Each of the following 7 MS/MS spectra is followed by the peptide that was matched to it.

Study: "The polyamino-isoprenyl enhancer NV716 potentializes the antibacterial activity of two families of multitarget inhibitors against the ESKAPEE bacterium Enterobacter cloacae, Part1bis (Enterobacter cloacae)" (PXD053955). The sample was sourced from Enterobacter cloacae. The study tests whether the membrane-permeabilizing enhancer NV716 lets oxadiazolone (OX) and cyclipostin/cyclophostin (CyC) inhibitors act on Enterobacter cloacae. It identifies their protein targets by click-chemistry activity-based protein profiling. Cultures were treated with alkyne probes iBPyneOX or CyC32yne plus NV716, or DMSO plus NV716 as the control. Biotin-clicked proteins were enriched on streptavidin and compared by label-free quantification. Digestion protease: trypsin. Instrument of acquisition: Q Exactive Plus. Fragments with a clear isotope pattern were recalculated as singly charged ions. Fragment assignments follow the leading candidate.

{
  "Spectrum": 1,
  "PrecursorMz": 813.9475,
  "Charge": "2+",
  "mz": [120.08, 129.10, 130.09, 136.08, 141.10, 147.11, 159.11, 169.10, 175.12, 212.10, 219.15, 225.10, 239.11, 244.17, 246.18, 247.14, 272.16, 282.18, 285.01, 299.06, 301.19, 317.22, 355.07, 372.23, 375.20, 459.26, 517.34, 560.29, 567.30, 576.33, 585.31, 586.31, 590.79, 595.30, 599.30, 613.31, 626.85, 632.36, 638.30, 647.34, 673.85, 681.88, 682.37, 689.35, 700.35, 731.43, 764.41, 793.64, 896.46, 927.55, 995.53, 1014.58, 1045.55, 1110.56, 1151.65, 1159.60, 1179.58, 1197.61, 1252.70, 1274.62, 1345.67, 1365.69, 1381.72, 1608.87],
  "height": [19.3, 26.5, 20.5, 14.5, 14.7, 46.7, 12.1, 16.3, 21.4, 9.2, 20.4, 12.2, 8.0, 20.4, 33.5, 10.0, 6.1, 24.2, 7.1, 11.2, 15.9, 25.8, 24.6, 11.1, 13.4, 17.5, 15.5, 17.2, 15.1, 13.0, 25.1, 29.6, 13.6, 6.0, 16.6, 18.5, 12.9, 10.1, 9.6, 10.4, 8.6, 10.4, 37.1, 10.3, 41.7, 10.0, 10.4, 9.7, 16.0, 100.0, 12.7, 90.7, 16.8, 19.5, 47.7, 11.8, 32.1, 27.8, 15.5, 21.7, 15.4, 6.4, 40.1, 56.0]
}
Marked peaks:
147.11,y1
246.18,y2
317.22,y3
517.34,y5
632.36,y6
731.43,y7
927.55,y9
1014.58,y10
1151.65,y11
576.33,y11++
1252.70,y12
626.85,y12++
764.41,y14++
247.14,b2
375.20,b3
613.31,b5
700.35,b6
896.46,b8
995.53,b9
1110.56,b10
1197.61,b11
599.30,b11++
1381.72,b13
129.10,y1-H2O
130.09,y1-NH3
681.88,y13-H2O++
682.37,y13-NH3++
595.30,b5-H2O
1179.58,b11-H2O
590.79,b11-NH3++
219.15,a2
585.31,a5
225.10,internal HS
239.11,internal TH
272.16,internal SIA
120.08,imm. F
Peptide call: VFQTHSPVVDSIAVK
Confidence: 99%
Chemical formula: C74H119N19O22
Backbone bonds with an ion: 13 of 14
Protein: Large ribosomal subunit protein bL19 (rplS, A0A097V0F7)
Taxon: Enterobacter cloacae
Order not shown by the fragments: P7-V8

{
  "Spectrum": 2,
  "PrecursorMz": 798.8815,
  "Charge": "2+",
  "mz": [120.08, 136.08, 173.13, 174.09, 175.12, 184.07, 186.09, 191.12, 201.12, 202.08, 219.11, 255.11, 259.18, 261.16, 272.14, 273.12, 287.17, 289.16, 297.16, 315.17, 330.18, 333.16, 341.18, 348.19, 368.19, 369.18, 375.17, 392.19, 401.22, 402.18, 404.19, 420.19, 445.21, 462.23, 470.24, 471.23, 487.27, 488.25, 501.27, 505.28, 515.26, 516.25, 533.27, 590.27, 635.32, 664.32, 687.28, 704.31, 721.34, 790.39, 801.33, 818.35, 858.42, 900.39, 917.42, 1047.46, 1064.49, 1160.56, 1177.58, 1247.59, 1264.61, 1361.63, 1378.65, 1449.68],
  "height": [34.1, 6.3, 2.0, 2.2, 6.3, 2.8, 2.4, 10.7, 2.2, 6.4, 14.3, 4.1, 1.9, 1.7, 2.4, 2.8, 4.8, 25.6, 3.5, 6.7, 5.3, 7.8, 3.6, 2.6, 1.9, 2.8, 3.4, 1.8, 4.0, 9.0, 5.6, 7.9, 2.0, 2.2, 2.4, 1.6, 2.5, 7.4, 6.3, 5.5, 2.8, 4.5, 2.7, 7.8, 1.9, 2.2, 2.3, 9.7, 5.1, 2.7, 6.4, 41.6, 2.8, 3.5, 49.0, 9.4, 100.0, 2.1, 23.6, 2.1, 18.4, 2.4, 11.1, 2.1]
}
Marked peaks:
175.12,y1
289.16,y2
404.19,y3
590.27,y4
704.31,y5
818.35,y6
917.42,y7
1064.49,y8
1177.58,y9
1264.61,y10
1378.65,y11
1449.68,y12
219.11,b2
333.16,b3
420.19,b4
533.27,b5
272.14,y2-NH3
687.28,y5-NH3
801.33,y6-NH3
900.39,y7-NH3
1047.46,y8-NH3
1160.56,y9-NH3
1247.59,y10-NH3
1361.63,y11-NH3
402.18,b4-H2O
515.26,b5-H2O
516.25,b5-NH3
191.12,a2
392.19,a4
505.28,a5
173.13,internal SL-CO
174.09,internal NS-CO
184.07,internal NS-H2O
186.09,internal AN
201.12,internal SL
202.08,internal NS
255.11,internal ANS-H2O
261.16,internal LF
273.12,internal ANS
297.16,internal NSL-H2O
315.17,internal NSL
330.18,internal SLF-H2O
348.19,internal SLF
462.23,internal NSLF
120.08,imm. F
Peptide call: FANSLFVNNWDNR
Confidence: 99%
Chemical formula: C72H101N21O21
Backbone bonds with an ion: 12 of 12
Order not shown by the fragments: none

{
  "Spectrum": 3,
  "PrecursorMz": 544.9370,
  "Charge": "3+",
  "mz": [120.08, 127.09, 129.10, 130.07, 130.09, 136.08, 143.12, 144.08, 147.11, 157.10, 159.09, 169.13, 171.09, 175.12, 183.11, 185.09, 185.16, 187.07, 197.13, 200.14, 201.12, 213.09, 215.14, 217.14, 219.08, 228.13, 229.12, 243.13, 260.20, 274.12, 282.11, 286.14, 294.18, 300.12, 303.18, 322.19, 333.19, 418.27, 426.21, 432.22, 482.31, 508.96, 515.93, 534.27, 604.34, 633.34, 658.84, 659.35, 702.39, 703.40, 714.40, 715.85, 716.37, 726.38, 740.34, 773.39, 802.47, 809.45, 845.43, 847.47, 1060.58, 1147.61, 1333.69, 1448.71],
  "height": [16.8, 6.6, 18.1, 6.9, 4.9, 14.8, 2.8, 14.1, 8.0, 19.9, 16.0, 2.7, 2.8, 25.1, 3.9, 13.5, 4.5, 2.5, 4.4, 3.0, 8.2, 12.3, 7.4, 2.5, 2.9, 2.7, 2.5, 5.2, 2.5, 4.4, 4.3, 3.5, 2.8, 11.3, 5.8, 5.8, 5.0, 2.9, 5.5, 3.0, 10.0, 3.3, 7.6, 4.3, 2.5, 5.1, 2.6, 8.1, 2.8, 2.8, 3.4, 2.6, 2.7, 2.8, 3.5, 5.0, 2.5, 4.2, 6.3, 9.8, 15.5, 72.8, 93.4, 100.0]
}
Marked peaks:
175.12,y1
482.31,y4
1060.58,y9
1147.61,y10
1333.69,y11
1448.71,y12
773.39,y13++
515.93,y13+++
185.09,b2
300.12,b3
809.45,y7-NH3
658.84,y11-NH3++
715.85,y12-H2O++
282.11,b3-H2O
157.10,a2
213.09,internal PD
274.12,internal WS
120.08,imm. F
159.09,imm. W
Peptide call: SPDWSSFGMRPPLR
Confidence: 99%
Chemical formula: C73H109N21O20S
Backbone bonds with an ion: 7 of 13
Order not shown by the fragments: S6-R10, P11-L13

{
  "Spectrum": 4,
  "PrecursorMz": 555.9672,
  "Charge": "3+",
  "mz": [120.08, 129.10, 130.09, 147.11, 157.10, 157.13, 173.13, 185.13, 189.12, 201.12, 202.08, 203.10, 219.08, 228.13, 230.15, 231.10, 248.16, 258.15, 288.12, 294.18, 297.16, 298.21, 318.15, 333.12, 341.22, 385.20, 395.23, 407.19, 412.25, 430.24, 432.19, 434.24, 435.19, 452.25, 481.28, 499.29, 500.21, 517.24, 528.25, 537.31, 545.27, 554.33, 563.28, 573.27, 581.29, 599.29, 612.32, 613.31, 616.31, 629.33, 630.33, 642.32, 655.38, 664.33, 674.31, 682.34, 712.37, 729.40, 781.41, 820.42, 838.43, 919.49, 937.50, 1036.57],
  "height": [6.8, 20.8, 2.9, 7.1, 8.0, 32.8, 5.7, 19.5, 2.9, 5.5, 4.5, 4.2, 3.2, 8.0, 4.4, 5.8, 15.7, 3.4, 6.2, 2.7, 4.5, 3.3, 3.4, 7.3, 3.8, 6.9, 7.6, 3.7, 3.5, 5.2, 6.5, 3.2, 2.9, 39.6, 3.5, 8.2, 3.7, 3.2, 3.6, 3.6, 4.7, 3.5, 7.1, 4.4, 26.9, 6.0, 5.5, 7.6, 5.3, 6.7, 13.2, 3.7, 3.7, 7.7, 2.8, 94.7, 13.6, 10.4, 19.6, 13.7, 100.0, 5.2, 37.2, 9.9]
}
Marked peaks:
147.11,y1
248.16,y2
395.23,y3
452.25,y4
581.29,y5
682.34,y6
781.41,y7
838.43,y8
937.50,y9
1036.57,y10
185.13,b2
298.21,b3
412.25,b4
499.29,b5
630.33,b6
729.40,b7
129.10,y1-H2O
130.09,y1-NH3
230.15,y2-H2O
434.24,y4-H2O
563.28,y5-H2O
664.33,y6-H2O
820.42,y8-H2O
919.49,y9-H2O
481.28,b5-H2O
612.32,b6-H2O
613.31,b6-NH3
712.37,b7-NH3
157.13,a2
157.10,internal VG
173.13,internal VT-CO
201.12,internal VT
202.08,internal NS
203.10,internal TE-CO
219.08,internal SM
228.13,internal LN
231.10,internal TE
258.15,internal GVT
288.12,internal TEG
318.15,internal SMV
333.12,internal NSM
341.22,internal LLN
432.19,internal NSMV
435.19,internal TEGF
120.08,imm. F
Peptide call: ALLNSMVVGVTEGFTK
Confidence: 99%
Chemical formula: C74H124N18O23S
Backbone bonds with an ion: 14 of 15
Protein: Large ribosomal subunit protein uL6 (rplF, A0ABD0BZV8)
Taxon: Enterobacter cloacae
Order not shown by the fragments: A1-L2

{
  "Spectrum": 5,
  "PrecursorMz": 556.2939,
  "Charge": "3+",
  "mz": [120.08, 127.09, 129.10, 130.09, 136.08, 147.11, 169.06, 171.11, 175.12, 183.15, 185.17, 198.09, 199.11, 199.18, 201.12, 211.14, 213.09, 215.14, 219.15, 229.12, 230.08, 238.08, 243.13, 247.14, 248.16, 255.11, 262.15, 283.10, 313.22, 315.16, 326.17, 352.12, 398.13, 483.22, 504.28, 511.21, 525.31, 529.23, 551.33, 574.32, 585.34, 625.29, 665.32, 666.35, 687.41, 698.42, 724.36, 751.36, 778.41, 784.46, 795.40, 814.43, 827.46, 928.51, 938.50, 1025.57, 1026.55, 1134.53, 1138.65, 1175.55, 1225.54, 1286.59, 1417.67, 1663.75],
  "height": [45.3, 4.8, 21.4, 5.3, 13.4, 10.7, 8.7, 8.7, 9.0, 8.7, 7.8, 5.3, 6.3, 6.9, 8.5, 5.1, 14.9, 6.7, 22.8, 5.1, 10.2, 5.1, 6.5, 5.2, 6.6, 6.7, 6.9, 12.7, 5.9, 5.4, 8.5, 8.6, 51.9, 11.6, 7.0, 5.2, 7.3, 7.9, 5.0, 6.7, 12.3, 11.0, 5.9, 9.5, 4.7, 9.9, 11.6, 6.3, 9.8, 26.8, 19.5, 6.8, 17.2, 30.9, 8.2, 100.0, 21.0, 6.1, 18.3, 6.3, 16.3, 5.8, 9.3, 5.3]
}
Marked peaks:
147.11,y1
248.16,y2
585.34,y5
698.42,y6
827.46,y7
928.51,y8
1025.57,y9
1138.65,y10
529.23,b6
129.10,y1-H2O
130.09,y1-NH3
504.28,y9-H2O++
169.06,b2-H2O
283.10,b4-H2O
398.13,b5-H2O
511.21,b6-H2O
230.08,internal GGD
665.32,internal PTELSH
Peptide call: EGGGDILPTELSHITK
Confidence: 99%
Chemical formula: C72H119N19O26
Backbone bonds with an ion: 8 of 15
Protein: Na(+)-translocating NADH-quinone reductase subunit F (nqrF, A0AAW6NN92)
Taxon: Enterobacter cloacae
Order not shown by the fragments: E1-I6, S12-I14

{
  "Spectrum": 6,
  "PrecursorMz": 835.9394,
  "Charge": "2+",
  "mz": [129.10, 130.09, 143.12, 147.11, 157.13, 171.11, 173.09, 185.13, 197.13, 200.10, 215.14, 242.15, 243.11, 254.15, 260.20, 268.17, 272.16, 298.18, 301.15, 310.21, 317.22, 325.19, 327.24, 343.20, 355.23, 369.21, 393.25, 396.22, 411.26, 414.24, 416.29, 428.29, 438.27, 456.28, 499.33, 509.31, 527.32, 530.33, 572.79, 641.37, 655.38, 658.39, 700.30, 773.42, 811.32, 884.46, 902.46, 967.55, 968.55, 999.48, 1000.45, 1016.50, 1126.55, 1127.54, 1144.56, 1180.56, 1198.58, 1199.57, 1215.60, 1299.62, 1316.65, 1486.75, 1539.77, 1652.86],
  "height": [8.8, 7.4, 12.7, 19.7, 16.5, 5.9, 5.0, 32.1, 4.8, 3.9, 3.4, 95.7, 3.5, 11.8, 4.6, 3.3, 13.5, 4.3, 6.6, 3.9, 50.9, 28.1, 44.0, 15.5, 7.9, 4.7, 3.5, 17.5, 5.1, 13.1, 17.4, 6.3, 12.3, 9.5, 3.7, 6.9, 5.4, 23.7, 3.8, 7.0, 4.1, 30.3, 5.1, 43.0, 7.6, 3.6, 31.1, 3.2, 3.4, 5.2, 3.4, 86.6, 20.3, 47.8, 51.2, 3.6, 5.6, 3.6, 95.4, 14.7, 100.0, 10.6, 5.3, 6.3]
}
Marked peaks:
147.11,y1
260.20,y2
317.22,y3
416.29,y4
530.33,y5
658.39,y6
773.42,y7
902.46,y8
1016.50,y9
1144.56,y10
572.79,y10++
1215.60,y11
1316.65,y12
1486.75,y14
185.13,b2
242.15,b3
355.23,b4
456.28,b5
527.32,b6
655.38,b7
129.10,y1-H2O
130.09,y1-NH3
641.37,y6-NH3
884.46,y8-H2O
999.48,y9-NH3
1126.55,y10-H2O
1127.54,y10-NH3
1198.58,y11-NH3
1299.62,y12-NH3
1539.77,y15-H2O
438.27,b5-H2O
509.31,b6-H2O
157.13,a2
327.24,a4
428.29,a5
499.33,a6
143.12,internal GL-CO
171.11,internal GL
173.09,internal TA
197.13,internal LT-H2O
200.10,internal AQ
215.14,internal LT
243.11,internal QN
254.15,internal GLT-H2O
272.16,internal GLT
301.15,internal TAQ
343.20,internal AGLT
414.24,internal LTAQ
Peptide call: LAGLTAQNEDQNVGIK
Confidence: 99%
Chemical formula: C70H119N21O26
Backbone bonds with an ion: 14 of 15
Order not shown by the fragments: L1-A2

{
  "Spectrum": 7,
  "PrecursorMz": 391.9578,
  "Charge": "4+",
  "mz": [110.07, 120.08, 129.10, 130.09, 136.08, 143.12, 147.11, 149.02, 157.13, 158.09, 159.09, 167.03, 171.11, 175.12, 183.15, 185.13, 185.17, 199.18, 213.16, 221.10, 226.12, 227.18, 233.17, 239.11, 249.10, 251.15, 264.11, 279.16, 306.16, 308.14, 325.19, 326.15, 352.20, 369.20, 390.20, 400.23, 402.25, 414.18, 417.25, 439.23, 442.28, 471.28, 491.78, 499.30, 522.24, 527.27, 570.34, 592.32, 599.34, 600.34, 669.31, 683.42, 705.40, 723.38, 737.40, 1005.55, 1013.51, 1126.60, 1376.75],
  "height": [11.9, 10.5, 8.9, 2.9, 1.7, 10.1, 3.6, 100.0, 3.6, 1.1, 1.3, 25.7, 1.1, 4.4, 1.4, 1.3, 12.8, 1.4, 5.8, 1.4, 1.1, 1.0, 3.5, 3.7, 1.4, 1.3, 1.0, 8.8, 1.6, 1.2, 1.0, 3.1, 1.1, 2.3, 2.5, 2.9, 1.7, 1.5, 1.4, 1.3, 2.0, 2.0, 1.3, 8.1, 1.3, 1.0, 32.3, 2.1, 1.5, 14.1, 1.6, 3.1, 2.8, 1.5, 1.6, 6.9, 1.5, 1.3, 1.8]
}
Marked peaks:
147.11,y1
390.20,y3
600.34,y5
737.40,y6
369.20,y6++
1013.51,y8
1126.60,y9
1376.75,y11
326.15,b3
439.23,b4
129.10,y1-H2O
130.09,y1-NH3
308.14,b3-H2O
110.07,imm. H
120.08,imm. F
Peptide call: STHILFEHPLNEK
Confidence: 99%
Chemical formula: C71H109N19O21
Backbone bonds with an ion: 8 of 12
Order not shown by the fragments: S1-T2, F6-E7, P9-L10, N11-E12